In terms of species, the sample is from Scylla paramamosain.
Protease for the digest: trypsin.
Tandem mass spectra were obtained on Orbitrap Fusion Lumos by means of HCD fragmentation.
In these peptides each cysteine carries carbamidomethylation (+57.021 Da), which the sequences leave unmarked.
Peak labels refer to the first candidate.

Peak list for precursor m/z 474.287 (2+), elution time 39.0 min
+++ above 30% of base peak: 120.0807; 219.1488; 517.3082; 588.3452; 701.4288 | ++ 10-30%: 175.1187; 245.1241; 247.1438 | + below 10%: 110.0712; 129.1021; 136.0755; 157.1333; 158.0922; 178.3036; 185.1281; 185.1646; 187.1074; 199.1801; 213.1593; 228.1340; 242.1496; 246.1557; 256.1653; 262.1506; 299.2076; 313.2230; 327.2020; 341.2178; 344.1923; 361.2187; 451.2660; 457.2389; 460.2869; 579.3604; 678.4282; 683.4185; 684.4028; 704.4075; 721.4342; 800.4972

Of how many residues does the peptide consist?
Length: 9 residues.

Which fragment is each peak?
* 175.1187 = y1
* 262.1506 = y2
* 361.2187 = y3
* 460.2869 = y4
* 517.3082 = y5
* 588.3452 = y6
* 701.4288 = y7
* 800.4972 = y8
* 247.1438 = b2
* 158.0922 = y1-NH3
* 245.1241 = y2-NH3
* 344.1923 = y3-NH3
* 683.4185 = y7-H2O
* 684.4028 = y7-NH3
* 219.1488 = a2
* 157.1333 = internal LA-CO
* 185.1281 = internal LA
* 185.1646 = internal VL-CO
* 187.1074 = internal VS
* 213.1593 = internal VL
* 228.1340 = internal AGV
* 242.1496 = internal LAG
* 256.1653 = internal GVV
* 327.2020 = internal AGVV
* 341.2178 = internal VLAG
* 120.0807 = Imm-F

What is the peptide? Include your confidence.
1. FVLAGVVSR [99%]